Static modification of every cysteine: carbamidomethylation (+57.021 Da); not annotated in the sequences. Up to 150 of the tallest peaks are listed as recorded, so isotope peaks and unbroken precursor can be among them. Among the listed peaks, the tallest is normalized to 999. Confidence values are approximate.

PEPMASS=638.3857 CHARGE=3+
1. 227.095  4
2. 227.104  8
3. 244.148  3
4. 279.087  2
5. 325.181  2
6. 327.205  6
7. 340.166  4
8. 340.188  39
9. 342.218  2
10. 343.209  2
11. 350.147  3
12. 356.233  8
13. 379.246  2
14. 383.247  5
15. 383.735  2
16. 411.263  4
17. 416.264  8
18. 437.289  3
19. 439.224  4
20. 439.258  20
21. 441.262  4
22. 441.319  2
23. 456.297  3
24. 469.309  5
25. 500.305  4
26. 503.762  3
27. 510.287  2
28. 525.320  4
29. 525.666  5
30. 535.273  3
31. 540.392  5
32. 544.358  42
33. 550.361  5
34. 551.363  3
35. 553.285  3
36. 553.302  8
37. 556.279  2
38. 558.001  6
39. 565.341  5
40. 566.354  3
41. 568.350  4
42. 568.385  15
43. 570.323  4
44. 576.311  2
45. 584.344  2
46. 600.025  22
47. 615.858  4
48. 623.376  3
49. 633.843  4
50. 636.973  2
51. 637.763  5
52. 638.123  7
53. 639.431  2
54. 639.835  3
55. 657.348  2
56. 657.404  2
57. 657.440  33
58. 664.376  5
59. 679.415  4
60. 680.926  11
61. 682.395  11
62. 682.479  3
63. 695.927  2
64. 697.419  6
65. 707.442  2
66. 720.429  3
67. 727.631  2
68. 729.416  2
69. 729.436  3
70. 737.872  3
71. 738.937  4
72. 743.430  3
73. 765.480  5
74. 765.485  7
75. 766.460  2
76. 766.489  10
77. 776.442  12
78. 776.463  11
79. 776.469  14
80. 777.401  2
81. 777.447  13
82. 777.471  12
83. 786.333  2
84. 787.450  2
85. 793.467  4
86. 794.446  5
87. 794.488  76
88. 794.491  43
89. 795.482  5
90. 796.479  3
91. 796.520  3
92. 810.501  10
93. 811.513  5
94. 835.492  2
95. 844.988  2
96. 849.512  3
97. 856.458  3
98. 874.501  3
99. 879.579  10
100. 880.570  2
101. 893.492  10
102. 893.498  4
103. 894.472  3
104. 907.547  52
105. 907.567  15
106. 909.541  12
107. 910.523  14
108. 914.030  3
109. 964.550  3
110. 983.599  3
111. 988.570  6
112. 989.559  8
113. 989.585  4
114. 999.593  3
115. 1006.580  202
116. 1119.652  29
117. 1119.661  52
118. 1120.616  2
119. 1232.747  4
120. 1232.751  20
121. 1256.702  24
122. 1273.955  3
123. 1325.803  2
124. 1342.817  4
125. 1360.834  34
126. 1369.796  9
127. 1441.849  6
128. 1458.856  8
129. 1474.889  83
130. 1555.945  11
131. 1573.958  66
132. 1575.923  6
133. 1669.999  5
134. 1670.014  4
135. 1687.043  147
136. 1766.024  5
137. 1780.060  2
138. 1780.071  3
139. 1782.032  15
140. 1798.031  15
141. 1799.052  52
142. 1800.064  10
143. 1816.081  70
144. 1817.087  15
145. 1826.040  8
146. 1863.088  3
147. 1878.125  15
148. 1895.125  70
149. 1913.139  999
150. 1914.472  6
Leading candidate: PELVNKLIPDHIKRQL
Estimated probability: 0.99
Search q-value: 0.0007
Precursor neutral mass: 1912.135 Da
Residues the ladder does not order: R14-Q15
Peak annotations:
416.264 y3
544.358 y4
657.440 y5
794.491 y6
909.541 y7
1006.580 y8
1119.661 y9
1232.751 y10
1360.834 y11
680.926 y11++
1474.889 y12
1573.958 y13
525.320 y13+++
1687.043 y14
1816.081 y15
227.104 b2
340.188 b3
439.258 b4
553.302 b5
794.488 b7
907.567 b8
1119.652 b10
1256.702 b11
1369.796 b12
1782.032 b15
988.570 y8-H2O
989.559 y8-NH3
1342.817 y11-H2O
729.436 y12-NH3++
1555.945 y13-H2O
1670.014 y14-NH3
1799.052 y15-NH3
664.376 b6-NH3
776.469 b7-H2O
777.447 b7-NH3
411.263 a4
766.489 a7
1913.139 parent
327.205 internal LVN
350.147 internal PDH
356.233 internal NKL
379.246 internal HIK
777.471 b7-H2O isotope
1800.064 y15-NH3 isotope
1817.087 y15 isotope

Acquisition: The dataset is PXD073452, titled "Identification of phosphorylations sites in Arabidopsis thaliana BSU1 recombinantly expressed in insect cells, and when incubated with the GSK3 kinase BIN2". Source organism: Arabidopsis thaliana. The study maps in vitro phosphorylation sites of the Arabidopsis phosphatase BSU1 (Kelch domain, phosphatase domain and full-length protein) expressed in baculovirus-infected insect cells. The proteins were analysed alone (control) or after incubation with the GSK3 kinase BIN2 expressed in E. coli, with ATP and MgCl2. Proteolysis was carried out with chymotrypsin.